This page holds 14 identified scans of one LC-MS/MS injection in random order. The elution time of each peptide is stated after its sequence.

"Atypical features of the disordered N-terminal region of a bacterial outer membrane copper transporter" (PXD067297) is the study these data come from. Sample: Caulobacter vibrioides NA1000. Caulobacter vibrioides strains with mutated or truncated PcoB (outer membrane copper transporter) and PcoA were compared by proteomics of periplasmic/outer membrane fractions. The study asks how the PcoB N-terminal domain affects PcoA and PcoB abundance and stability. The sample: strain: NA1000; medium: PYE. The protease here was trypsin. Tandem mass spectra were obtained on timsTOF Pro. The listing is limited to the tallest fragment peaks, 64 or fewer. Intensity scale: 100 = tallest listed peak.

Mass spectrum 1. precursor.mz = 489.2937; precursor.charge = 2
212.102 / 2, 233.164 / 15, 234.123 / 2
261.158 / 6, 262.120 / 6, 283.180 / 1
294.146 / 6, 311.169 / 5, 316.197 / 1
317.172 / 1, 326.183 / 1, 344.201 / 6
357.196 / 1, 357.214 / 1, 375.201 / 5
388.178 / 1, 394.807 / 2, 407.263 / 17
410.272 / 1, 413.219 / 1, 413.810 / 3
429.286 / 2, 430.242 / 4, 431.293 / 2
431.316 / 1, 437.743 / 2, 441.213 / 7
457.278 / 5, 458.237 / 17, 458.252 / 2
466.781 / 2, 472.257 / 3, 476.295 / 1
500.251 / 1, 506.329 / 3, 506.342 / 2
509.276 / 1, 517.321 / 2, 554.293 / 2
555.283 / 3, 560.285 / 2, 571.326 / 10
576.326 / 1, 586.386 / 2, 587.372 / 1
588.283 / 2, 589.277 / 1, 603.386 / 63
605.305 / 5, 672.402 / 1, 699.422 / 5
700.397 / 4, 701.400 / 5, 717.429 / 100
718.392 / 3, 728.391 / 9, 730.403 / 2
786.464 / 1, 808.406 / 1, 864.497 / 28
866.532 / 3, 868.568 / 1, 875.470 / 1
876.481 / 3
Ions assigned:
407.263	y3 +FLK
506.329	y4 +V
603.386	y5 +P
717.429	y6 +N
864.497	y7 +F
261.158	b2 +LF
375.201	b3 +N
472.257	b4 +P
571.326	b5 +V
718.392	b6 +F
700.397	y6-NH3
357.196	b3-H2O
554.293	b5-NH3
233.164	a2
212.102	int NP
234.123	int FN-CO
262.120	int FN
311.169	int NPV
457.278	int PVFL
458.237	int FNPV
Peptide call: LFNPVFLK
Probability: 0.99
Eluted at 43.9 min

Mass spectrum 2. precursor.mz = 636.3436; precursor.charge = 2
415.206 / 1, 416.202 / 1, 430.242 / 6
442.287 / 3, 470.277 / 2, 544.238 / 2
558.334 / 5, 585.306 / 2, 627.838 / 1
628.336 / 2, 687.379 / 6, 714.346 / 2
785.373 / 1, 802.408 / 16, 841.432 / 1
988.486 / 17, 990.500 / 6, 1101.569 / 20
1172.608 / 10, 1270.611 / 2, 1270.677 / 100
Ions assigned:
430.242	y4
558.334	y5 +K
687.379	y6 +E
802.408	y7 +D
988.486	y8 +W
1101.569	y9 +L
1172.608	y10 +A
470.277	b4
585.306	b5 +D
714.346	b6 +E
785.373	y7-NH3
544.238	int LWDE
Peptide call: VALWDEKPASR
Probability: 0.99
Eluted at 25.8 min

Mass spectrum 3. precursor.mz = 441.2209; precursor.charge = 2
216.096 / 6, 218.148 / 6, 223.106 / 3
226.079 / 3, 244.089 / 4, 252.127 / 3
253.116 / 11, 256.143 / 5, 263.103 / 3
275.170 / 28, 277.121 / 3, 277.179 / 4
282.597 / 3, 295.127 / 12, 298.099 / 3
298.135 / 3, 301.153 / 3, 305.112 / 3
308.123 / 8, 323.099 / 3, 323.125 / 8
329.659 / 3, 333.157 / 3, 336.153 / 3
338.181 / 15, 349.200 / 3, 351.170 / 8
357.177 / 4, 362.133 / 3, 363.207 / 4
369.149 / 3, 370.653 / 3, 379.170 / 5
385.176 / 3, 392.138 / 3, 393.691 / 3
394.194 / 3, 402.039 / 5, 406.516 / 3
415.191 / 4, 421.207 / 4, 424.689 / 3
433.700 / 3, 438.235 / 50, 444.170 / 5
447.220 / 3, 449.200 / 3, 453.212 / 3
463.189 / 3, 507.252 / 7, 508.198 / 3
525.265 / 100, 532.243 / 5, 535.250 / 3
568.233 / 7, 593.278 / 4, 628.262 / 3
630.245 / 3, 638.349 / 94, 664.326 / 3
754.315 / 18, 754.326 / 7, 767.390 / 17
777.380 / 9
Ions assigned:
218.148	y2 +AK
275.170	y3 +G
438.235	y4 +Y
525.265	y5 +S
638.349	y6 +L
767.390	y7 +E
244.089	b2 +NE
357.177	b3 +L
421.207	y4-NH3
507.252	y5-H2O
226.079	b2-H2O
216.096	a2
308.123	int SYG
Peptide call: NELSYGAK
Probability: 0.99
Eluted at 14.5 min

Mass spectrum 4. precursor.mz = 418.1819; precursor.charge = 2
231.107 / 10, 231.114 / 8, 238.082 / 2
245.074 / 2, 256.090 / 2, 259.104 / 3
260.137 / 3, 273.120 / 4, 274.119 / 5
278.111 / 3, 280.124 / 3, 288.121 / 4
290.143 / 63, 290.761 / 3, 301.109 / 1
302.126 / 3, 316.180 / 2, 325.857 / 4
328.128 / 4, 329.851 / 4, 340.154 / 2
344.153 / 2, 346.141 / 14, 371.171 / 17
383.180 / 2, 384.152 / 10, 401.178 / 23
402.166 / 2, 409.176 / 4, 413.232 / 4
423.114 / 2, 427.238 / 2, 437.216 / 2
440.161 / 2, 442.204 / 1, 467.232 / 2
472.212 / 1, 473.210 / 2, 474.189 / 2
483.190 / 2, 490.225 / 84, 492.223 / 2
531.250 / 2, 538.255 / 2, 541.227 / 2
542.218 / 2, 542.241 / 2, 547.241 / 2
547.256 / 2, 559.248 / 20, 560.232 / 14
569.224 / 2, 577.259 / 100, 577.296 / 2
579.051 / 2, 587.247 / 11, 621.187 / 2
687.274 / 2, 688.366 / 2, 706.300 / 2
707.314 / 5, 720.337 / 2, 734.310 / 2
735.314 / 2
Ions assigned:
290.143	y2 +DR
490.225	y4 +AE
577.259	y5 +S
259.104	b2 +[Gln->pyro-Glu]-QF
346.141	b3 +S
273.120	y2-NH3
401.178	y3-H2O
402.166	y3-NH3
472.212	y4-H2O
559.248	y5-H2O
560.232	y5-NH3
280.124	y5-H2O++
707.314	y6-NH3
328.128	b3-H2O
231.114	a2
409.176	precursor-H2O++
288.121	int SAE
Peptide call: [Gln->pyro-Glu]-QFSAEDR
Probability: 0.85
Eluted at 11.6 min

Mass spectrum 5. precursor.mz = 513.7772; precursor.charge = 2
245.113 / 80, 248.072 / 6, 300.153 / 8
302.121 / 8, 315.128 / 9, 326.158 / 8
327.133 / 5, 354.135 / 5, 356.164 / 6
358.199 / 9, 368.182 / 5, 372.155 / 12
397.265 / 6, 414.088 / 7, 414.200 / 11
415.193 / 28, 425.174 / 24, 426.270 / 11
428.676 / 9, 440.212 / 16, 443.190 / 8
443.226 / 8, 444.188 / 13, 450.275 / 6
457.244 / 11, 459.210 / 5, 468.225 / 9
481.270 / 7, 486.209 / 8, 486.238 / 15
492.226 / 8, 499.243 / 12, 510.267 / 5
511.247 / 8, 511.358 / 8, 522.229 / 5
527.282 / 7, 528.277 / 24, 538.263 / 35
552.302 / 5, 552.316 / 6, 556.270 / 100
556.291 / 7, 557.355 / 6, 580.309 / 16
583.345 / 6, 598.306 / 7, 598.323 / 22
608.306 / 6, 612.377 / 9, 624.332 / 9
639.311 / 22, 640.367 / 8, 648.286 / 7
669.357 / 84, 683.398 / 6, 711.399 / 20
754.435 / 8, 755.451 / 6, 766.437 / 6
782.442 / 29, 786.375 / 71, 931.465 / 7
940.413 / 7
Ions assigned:
245.113	y2 +PE
358.199	y3 +L
372.155	b5
443.190	b6 +A
556.270	b7 +I
669.357	b8 +I
782.442	b9 +L
354.135	b5-H2O
425.174	b6-H2O
538.263	b7-H2O
415.193	a6
528.277	a7
300.153	int DAI
Peptide call: AAGGDAIILPE
Probability: 0.99
Eluted at 39.7 min

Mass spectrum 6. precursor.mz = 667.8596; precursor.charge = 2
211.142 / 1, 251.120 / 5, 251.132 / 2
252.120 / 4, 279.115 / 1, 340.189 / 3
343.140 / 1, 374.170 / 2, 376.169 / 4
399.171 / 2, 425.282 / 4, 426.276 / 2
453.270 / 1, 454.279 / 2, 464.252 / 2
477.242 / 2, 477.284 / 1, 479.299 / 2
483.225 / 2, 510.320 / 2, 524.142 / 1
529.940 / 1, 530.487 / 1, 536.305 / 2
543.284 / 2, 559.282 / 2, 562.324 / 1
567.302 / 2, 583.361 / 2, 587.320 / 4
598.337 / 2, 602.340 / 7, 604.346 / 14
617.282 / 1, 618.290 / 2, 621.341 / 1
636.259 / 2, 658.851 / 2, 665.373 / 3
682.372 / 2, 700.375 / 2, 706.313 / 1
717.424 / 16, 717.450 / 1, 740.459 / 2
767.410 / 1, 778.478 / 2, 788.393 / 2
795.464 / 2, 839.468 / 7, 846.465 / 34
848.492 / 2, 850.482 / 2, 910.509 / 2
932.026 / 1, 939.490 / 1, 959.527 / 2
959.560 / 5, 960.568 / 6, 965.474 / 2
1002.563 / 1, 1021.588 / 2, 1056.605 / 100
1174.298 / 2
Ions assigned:
604.346	y5
717.424	y6 +I
846.465	y7 +E
959.560	y8 +L
1056.605	y9 +P
602.340	y10++ +F
279.115	b2 +MF
376.169	b3 +P
618.290	b5 +LE
587.320	y5-NH3
251.120	a2
658.851	precursor-H2O++
340.189	int PLE
453.270	int PLEI
Peptide call: MFPLEIQTLSR
Probability: 0.99
Eluted at 46.8 min

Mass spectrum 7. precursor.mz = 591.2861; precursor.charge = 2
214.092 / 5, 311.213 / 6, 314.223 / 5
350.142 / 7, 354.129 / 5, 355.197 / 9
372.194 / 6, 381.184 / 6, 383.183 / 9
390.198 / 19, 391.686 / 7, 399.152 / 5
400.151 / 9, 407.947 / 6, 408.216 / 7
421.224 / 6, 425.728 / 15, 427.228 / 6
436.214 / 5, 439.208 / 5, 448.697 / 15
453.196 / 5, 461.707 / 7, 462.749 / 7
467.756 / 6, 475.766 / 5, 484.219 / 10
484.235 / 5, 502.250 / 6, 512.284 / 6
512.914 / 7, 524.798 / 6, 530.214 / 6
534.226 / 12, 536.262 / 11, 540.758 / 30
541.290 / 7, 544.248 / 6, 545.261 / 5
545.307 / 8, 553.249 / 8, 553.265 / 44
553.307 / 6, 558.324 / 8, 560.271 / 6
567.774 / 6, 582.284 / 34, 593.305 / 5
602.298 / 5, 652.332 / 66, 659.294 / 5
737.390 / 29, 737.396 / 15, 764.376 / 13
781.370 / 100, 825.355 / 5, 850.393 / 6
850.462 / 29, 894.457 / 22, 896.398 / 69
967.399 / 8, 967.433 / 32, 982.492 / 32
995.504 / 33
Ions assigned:
390.198	y4
553.265	y5 +Y
652.332	y6 +V
781.370	y7 +E
894.457	y8 +I
995.504	y9 +T
582.284	precursor-H2O++
Peptide call: GETIEVYGEGK
Probability: 0.99
Eluted at 23.0 min

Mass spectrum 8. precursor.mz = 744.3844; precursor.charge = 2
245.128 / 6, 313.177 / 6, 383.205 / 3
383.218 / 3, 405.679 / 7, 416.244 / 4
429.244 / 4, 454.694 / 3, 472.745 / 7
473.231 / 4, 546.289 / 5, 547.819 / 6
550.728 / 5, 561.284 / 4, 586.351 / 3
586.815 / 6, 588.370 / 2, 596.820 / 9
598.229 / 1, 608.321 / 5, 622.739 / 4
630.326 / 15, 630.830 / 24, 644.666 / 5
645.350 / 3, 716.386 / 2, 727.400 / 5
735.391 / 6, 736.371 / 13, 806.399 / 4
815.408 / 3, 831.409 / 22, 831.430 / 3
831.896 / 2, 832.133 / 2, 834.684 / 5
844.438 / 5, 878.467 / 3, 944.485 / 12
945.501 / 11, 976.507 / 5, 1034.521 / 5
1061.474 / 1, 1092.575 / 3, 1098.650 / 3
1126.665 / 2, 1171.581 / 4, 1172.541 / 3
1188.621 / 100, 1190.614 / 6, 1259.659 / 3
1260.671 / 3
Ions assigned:
383.218	y3 +AHR
645.350	y5 +YV
716.386	y6 +A
831.409	y7 +D
944.485	y8 +I
472.745	y8++
546.289	y9++ +F
1188.621	y10 +P
1259.659	y11 +A
630.326	y11++
1171.581	y10-NH3
735.391	precursor-H2O++
245.128	int PF
1260.671	y11 iso1
Peptide call: EVAPFIDAYVAHR
Probability: 0.99
Eluted at 39.2 min

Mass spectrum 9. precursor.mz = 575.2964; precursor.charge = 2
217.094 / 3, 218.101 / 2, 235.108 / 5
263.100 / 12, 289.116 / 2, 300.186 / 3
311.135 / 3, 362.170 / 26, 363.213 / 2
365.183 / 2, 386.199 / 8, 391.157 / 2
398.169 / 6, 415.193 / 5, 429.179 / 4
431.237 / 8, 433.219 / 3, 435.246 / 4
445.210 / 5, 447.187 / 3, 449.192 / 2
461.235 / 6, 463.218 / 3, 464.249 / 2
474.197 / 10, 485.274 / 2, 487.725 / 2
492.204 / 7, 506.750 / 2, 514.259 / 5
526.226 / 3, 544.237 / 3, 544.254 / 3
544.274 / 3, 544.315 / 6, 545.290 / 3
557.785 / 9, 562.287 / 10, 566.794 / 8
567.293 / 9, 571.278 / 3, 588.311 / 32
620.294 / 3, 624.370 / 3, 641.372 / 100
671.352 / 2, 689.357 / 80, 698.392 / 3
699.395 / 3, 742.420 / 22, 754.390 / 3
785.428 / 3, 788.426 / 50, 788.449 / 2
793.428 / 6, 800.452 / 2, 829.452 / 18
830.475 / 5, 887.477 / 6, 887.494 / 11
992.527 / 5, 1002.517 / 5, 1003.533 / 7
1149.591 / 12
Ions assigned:
588.311	y5
689.357	y6 +T
788.426	y7 +V
887.494	y8 +V
1002.517	y9 +D
263.100	b2 +FD
362.170	b3 +V
461.235	b4 +V
562.287	b5 +T
386.199	y3-NH3
514.259	y4-NH3
571.278	y5-NH3
671.352	y6-H2O
435.246	y8-H2O++
544.274	b5-H2O
235.108	a2
566.794	precursor-NH3++
1149.591	precursor
415.193	int TGQQ
567.293	precursor-NH3++ iso1
Peptide call: FDVVTGQQQK
Probability: 0.99
Probable co-eluting peptide: GTYSTPIGGAAR (2+, m/z 575.80): y5 431.237, y7 641.372, y8 742.420, y9 829.452
Eluted at 20.3 min

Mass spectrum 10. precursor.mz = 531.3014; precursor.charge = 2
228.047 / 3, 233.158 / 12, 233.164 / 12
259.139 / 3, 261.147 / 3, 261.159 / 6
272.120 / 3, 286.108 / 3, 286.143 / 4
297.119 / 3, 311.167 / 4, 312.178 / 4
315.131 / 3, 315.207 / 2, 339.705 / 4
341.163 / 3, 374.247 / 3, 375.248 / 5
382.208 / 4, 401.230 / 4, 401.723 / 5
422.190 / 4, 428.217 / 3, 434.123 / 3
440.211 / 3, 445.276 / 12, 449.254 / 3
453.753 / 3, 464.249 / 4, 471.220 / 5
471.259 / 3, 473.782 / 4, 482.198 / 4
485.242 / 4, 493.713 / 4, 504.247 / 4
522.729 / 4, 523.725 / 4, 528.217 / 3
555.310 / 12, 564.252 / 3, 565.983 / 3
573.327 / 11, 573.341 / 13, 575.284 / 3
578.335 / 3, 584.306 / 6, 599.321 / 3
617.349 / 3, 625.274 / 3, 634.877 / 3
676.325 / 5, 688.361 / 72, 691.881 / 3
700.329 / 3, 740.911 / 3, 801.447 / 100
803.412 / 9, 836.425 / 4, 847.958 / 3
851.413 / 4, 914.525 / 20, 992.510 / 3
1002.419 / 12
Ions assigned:
445.276	y5
573.341	y6 +Q
801.447	y8 +LD
401.230	y8++
914.525	y9 +L
261.159	b2 +FL
374.247	b3 +L
688.361	b6 +DQA
449.254	y9-NH3++
471.259	b4-H2O
599.321	b5-H2O
233.164	a2
315.131	int DQA
428.217	int LDQA
Peptide call: FLLDQAGVAK
Probability: 0.99
Eluted at 33.9 min

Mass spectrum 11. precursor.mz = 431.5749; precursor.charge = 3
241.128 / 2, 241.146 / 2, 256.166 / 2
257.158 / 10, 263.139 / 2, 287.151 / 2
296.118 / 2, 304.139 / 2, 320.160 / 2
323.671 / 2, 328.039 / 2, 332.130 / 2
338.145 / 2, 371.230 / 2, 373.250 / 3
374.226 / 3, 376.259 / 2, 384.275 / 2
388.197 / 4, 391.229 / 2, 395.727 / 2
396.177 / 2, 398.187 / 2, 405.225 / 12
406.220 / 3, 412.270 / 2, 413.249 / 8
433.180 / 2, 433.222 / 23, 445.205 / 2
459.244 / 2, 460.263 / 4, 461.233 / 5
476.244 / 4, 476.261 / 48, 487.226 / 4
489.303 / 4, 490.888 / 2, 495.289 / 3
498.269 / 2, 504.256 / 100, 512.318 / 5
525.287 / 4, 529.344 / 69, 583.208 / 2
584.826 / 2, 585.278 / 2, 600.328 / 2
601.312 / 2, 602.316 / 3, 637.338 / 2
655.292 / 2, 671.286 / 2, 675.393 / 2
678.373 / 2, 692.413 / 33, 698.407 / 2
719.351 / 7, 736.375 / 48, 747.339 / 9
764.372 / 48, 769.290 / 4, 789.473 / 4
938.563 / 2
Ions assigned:
373.250	y3 +VVR
529.344	y5 +VG
692.413	y6 +Y
789.473	y7 +P
433.222	b3 +REF
504.256	b4 +A
601.312	b5 +P
764.372	b6 +Y
257.158	y2-NH3
412.270	y4-H2O
413.249	y4-NH3
512.318	y5-NH3
675.393	y6-NH3
487.226	b4-NH3
747.339	b6-NH3
405.225	a3
476.261	a4
736.375	a6
256.166	int VGV
263.139	int YV
320.160	int YVG
445.205	int EFAP
Peptide call: REFAPYVGVVR
Probability: 0.99
Eluted at 30.3 min

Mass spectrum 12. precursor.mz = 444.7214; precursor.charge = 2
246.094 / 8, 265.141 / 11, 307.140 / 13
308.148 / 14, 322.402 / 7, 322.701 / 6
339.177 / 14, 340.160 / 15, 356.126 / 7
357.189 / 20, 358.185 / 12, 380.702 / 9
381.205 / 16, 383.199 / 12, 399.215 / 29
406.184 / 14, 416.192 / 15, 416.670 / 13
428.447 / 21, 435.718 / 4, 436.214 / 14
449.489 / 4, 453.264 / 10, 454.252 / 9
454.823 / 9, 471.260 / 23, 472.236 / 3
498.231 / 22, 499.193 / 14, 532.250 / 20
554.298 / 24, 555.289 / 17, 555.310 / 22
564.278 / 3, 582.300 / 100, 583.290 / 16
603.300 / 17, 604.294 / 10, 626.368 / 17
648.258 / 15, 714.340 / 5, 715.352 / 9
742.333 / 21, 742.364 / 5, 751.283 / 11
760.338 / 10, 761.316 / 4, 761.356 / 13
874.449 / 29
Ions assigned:
307.140	y2 +C[Carbamidomethyl]K
532.250	y4 +PQ
603.300	y5 +A
357.189	b3 +ERA
582.300	b5 +PQ
742.333	b6 +C[Carbamidomethyl]
742.364	y6-NH3
339.177	b3-H2O
340.160	b3-NH3
564.278	b5-H2O
714.340	a6
435.718	precursor-H2O++
436.214	precursor-NH3++
Peptide call: ERAPQC[Carbamidomethyl]K
Probability: 0.85
Eluted at 1.6 min

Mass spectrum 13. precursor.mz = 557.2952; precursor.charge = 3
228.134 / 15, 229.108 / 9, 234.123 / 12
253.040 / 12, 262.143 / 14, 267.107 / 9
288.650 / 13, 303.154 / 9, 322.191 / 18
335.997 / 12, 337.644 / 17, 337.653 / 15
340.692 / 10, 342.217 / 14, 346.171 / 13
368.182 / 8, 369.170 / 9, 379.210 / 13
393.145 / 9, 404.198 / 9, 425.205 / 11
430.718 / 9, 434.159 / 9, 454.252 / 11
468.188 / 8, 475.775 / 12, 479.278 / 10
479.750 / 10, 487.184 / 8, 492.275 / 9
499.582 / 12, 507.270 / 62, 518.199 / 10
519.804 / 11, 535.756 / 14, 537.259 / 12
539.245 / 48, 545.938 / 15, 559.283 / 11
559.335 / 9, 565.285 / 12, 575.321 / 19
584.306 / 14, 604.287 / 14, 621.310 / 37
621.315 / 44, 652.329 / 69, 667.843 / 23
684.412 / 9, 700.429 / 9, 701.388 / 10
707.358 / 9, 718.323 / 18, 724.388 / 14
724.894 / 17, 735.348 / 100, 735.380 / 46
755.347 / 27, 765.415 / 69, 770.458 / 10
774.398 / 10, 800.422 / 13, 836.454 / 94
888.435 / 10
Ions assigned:
262.143	y2 +DK
425.205	y3 +Y
539.245	y4 +N
652.329	y5 +L
765.415	y6 +I
836.454	y7 +A
322.191	b3 +HLA
379.210	b4 +G
507.270	b5 +Q
621.310	b6 +N
735.348	b7 +N
368.182	b7++
604.287	b6-NH3
718.323	b7-NH3
888.435	b9-NH3
707.358	a7
228.134	int LN
393.145	int NYD
Peptide call: HLAGQNNVAILNYDK
Probability: 0.99
Eluted at 28.8 min

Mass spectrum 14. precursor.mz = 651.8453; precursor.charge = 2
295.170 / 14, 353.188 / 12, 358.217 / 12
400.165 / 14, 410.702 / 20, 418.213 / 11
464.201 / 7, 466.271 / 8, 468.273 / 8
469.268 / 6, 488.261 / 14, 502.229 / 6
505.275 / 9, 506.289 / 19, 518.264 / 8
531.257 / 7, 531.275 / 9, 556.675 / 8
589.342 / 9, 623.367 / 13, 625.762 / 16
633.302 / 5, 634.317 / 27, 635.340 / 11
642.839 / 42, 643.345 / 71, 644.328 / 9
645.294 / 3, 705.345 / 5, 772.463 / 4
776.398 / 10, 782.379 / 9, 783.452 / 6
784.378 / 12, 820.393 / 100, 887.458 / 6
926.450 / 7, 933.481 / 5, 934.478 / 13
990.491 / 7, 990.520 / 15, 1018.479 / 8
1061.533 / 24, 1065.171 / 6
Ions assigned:
505.275	y5
634.317	y6 +E
820.393	y7 +W
410.702	y7++
933.481	y8 +L
990.491	y9 +G
1061.533	y10 +A
531.275	y10++
466.271	b5-NH3
642.839	precursor-H2O++
Peptide call: QLAGLWEFPGGK
Probability: 0.99
Eluted at 45.7 min